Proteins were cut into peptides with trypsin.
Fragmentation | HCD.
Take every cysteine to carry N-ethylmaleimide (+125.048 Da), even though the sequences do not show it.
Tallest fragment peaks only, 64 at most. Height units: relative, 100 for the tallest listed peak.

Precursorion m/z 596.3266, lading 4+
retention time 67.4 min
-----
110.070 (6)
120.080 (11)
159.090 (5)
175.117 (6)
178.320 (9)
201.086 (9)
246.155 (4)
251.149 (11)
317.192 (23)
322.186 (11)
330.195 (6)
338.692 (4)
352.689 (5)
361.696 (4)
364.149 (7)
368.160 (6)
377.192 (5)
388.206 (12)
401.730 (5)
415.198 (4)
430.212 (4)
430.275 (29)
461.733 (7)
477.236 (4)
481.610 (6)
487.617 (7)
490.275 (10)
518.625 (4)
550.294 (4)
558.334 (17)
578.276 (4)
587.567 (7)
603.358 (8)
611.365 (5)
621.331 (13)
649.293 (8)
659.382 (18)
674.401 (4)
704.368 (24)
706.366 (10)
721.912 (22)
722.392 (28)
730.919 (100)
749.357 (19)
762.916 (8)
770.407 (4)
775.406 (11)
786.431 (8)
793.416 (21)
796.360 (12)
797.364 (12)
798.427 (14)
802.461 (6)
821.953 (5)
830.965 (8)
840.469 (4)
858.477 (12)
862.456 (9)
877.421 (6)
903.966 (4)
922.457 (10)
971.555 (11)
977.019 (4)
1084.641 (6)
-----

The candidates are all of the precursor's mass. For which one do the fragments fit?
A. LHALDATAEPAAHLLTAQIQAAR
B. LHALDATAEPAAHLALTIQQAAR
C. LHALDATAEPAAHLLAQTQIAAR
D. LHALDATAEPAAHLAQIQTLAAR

Option C, LHALDATAEPAAHLLAQTQIAAR.

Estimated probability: 99%
Assigned peaks:
* 110.07 = Imm-H
* 175.12 = y1
* 201.09 = int(AE)
* 246.16 = y2
* 251.15 = b2
* 317.19 = y3
* 322.19 = b3
* 330.20 = y6(2+)
* 352.69 = b7-H2O(2+)
* 361.70 = b7(2+)
* 377.19 = int(PAAH)
* 388.21 = b8-H2O(2+)
* 430.28 = y4
* 461.73 = b9(2+)
* 487.62 = y14(3+)
* 490.28 = int(PAAHL)
* 550.29 = b5
* 558.33 = y5
* 603.36 = int(PAAHLL)
* 611.37 = y11(2+)
* 621.33 = b6
* 659.38 = y6
* 704.37 = b7-H2O
* 706.37 = b14(2+)
* 721.91 = y14-H2O(2+)
* 722.39 = b7
* 730.92 = y14(2+)
* 762.92 = b15(2+)
* 770.41 = y7-NH3
* 775.41 = b8-H2O
* 786.43 = y15-H2O(2+)
* 793.42 = b8
* 798.43 = b16(2+)
* 821.95 = y16-H2O(2+)
* 830.97 = y16(2+)
* 840.47 = y8-H2O
* 858.48 = y8
* 862.46 = b17(2+)
* 903.97 = b18-H2O(2+)
* 922.46 = b9
* 971.56 = y9
* 977.02 = b19(2+)
* 1084.64 = y10